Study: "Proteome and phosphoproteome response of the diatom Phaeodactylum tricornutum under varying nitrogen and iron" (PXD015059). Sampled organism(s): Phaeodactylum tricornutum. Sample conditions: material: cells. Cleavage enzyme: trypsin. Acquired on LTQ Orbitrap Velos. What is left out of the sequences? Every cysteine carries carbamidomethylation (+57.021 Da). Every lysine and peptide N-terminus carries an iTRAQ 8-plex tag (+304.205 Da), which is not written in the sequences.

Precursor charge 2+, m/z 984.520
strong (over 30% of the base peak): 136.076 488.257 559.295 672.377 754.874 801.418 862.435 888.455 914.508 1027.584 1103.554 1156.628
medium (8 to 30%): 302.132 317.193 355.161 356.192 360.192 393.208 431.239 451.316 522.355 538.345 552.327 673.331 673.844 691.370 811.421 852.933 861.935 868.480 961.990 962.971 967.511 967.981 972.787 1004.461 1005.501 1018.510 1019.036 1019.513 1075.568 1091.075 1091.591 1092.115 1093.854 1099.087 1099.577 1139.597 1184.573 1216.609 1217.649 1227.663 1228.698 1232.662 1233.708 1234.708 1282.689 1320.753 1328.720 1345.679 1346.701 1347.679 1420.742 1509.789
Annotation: y5 = 488.257 | y6 = 559.295 | y8 = 801.418 | y9 = 914.508 | y7 = 672.377 | y10 = 1027.584 | immonium Y = 136.076 | y11 = 1156.628 | internal LAGN = 356.192 | y12 = 1227.663 | y3 = 317.193 | y4 = 431.239 | y11-NH3 = 1139.597
Potential peptides:
1) YLCAEILELAGNAAR 99%
Molecular formula: C79[13C]7H142N23[15N]O26S; Calculated monoisotopic mass: 1967.0453 Da; Explained intensity: 36%; Cleavages seen: 10 of 14; Precursor neutral mass: 1967.025 Da; Peptide ends: one end was not made by the enzyme; Order taken from the database: Y1-C3, A13-R15